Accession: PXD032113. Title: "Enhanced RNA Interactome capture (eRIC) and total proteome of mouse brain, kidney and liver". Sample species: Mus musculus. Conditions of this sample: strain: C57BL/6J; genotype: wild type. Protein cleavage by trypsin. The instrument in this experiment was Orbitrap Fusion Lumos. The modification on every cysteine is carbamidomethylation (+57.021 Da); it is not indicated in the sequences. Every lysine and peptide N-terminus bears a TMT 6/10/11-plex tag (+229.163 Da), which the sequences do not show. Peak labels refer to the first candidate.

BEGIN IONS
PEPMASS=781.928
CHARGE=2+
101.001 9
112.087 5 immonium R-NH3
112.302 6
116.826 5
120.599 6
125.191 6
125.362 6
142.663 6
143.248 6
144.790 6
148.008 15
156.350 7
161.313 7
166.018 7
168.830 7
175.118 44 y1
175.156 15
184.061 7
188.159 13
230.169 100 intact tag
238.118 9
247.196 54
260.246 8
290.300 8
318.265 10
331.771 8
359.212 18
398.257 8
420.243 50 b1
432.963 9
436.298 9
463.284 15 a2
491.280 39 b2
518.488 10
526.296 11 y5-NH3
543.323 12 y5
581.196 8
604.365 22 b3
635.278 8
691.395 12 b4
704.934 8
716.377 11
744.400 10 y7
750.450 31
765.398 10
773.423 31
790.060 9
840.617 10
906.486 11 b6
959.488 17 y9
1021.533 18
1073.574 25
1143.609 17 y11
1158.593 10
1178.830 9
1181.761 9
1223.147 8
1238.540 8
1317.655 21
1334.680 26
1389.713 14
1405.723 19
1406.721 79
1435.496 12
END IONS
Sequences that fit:
  W(kyn)ALSQSNPSALR [high]
Modifications: oxidation to kynurenine on W1
Bond coverage: 8 of 11